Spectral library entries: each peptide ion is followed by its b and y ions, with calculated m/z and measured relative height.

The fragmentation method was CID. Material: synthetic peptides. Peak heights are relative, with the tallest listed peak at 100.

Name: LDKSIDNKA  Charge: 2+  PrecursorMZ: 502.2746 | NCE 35
218.15	3	y2
224.11	1	y4²⁺
229.12	6	b2
324.17	1	y6²⁺
332.19	87	y3
357.21	4	b3
388.22	72	y7²⁺
393.70	2	b7²⁺
444.25	23	b4
445.73	17	y8²⁺
447.22	16	y4
457.75	33	b8²⁺
557.33	11	b5
560.30	13	y5
647.34	40	y6
672.36	100	b6
775.43	18	y7
786.40	5	b7
890.46	4	y8

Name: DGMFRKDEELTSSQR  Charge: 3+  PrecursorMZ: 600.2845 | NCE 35
175.12	2	y1
304.10	6	b3
368.18	6	b6²⁺
390.21	10	y3
410.71	4	y7²⁺
425.70	14	b7²⁺
451.16	2	b4
477.24	46	y4
490.22	12	b8²⁺
532.75	4	y9²⁺
554.74	20	b9²⁺
578.29	100	y5
607.27	6	b5
611.28	12	b10²⁺
661.81	8	b11²⁺
674.84	8	y11²⁺
691.37	32	y6
705.32	4	b12²⁺
735.36	12	b6
748.38	24	y12²⁺
812.87	4	b14²⁺
813.90	8	y13²⁺
820.42	12	y7
850.39	6	b7
949.46	10	y8

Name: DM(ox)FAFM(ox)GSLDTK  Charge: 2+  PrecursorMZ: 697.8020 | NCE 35
248.16	15	y2
263.07	28	b2
363.19	19	y3
410.14	33	b3
476.27	13	y4
481.18	33	b4
493.24	1	y9²⁺
563.30	8	y5
566.77	9	y10²⁺
620.33	50	y6
628.24	22	b5
640.29	14	y11²⁺
767.36	44	y7
775.28	29	b6
832.30	5	b7
914.43	100	y8
919.33	9	b8
985.47	56	y9
1032.42	14	b9
1132.53	76	y10
1147.44	27	b10
1248.49	9	b11

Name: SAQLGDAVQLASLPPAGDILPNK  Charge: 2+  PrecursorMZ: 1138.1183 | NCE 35
358.21	3	y3
584.38	1	y5
742.37	2	b8
756.43	2	y7
924.51	6	y9
983.52	4	b10
1021.57	100	y10
1054.55	7	b11
1221.68	10	y12
1254.67	21	b13
1292.72	5	y13
1405.80	2	y14
1533.86	3	y15
1918.03	4	b20

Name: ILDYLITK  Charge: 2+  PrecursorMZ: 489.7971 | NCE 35
227.18	24	b2
248.16	2	y2
342.20	4	b3
361.24	3	y3
433.26	2	y7²⁺
474.33	2	y4
618.35	2	b5
637.39	8	y5
731.43	2	b6
752.42	100	y6
865.50	11	y7